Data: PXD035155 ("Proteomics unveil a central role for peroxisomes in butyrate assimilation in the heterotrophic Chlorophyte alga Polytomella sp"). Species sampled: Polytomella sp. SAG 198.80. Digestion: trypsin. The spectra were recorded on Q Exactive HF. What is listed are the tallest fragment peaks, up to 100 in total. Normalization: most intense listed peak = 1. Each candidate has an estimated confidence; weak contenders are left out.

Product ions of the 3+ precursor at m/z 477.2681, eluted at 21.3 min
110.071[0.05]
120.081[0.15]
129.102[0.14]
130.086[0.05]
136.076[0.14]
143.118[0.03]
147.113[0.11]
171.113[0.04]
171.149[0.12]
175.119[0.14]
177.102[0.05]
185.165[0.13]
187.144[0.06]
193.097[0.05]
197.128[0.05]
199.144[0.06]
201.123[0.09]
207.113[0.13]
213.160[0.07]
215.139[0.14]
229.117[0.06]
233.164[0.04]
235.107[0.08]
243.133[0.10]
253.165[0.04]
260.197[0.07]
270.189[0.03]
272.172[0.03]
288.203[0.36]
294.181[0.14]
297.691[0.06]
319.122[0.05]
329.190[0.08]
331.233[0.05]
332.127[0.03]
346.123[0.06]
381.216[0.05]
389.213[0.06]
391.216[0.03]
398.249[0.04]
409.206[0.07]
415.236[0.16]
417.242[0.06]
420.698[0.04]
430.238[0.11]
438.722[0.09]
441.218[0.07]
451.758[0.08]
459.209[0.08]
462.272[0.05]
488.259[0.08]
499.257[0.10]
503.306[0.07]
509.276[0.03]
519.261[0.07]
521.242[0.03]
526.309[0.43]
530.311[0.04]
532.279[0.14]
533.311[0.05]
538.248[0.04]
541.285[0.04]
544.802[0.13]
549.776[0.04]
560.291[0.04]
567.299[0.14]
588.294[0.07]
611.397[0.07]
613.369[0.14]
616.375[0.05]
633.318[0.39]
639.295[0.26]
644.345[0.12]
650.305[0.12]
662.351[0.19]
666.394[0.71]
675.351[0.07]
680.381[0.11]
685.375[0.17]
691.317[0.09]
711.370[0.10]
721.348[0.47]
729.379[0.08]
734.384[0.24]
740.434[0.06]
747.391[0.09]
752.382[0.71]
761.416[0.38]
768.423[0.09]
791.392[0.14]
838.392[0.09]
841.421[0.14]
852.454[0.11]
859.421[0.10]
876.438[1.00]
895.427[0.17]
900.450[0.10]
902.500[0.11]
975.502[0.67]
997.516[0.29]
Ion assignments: 175.119: y1 +R; 288.203: y2 +L; 417.242: y3 +E; 532.279: y4 +D; 633.318: y5 +T; 761.416: y6 +K; 381.216: y6++; 876.438: y7 +D; 438.722: y7++; 975.502: y8 +V; 488.259: y8++; 544.802: y9++ +L; 243.133: b2 +IE; 859.421: y7-NH3; 215.139: a2; 346.123: int. TDE; 459.209: int. TDEL
Peptide call: IEVLVDKTDELR (99%)
Molecular formula: C62H108N16O22
Calculated mass: 1428.7824 Da
Matched intensity: 30%
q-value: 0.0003
Measured neutral mass: 1428.782 Da
Likely co-fragmented peptide: VVLTEDFK (2+), giving 147.113: y1; 199.144: b2; 294.181: y2; 409.206: y3; 538.248: y4; 639.295: y5; 752.382: y6